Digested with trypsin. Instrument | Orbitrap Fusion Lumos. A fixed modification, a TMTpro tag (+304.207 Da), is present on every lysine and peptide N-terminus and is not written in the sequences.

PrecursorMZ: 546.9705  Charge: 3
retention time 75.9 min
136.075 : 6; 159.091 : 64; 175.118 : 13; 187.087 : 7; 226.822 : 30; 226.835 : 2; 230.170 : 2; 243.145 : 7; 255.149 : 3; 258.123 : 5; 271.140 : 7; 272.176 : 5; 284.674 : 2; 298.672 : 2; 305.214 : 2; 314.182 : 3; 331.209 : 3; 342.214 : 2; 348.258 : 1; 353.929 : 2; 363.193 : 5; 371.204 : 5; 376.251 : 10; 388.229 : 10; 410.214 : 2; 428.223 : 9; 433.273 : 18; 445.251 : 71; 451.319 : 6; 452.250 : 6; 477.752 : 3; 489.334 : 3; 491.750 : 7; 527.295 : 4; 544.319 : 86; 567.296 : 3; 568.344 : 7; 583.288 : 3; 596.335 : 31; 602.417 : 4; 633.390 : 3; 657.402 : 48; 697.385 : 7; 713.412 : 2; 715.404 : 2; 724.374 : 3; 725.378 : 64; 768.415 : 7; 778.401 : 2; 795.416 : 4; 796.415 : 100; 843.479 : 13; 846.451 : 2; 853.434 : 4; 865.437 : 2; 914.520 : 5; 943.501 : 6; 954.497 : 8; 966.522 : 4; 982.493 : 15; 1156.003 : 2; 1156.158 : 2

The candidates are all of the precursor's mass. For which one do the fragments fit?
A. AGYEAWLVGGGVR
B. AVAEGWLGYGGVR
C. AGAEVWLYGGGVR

Answer A: AGYEAWLVGGGVR. b and y ions matched to peaks: 14 for A, 4 for B and 6 for C.

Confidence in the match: 99%
What each peak is: [(136.075, "immonium Y"), (159.091, "immonium W"), (175.118, "y1"), (258.123, "int. AW"), (271.140, "int. VGGG"), (305.214, "whole tag"), (314.182, "y3-NH3"), (331.209, "y3"), (348.258, "a1"), (371.204, "y4-NH3"), (376.251, "b1"), (388.229, "y4"), (428.223, "y5-NH3"), (433.273, "b2"), (445.251, "y5"), (527.295, "y6-NH3"), (544.319, "y6"), (568.344, "a3"), (596.335, "b3"), (657.402, "y7"), (697.385, "a4"), (725.378, "b4"), (768.415, "a5"), (778.401, "b5-H2O"), (796.415, "b5"), (843.479, "y8"), (914.520, "y9"), (954.497, "a6"), (982.493, "b6")]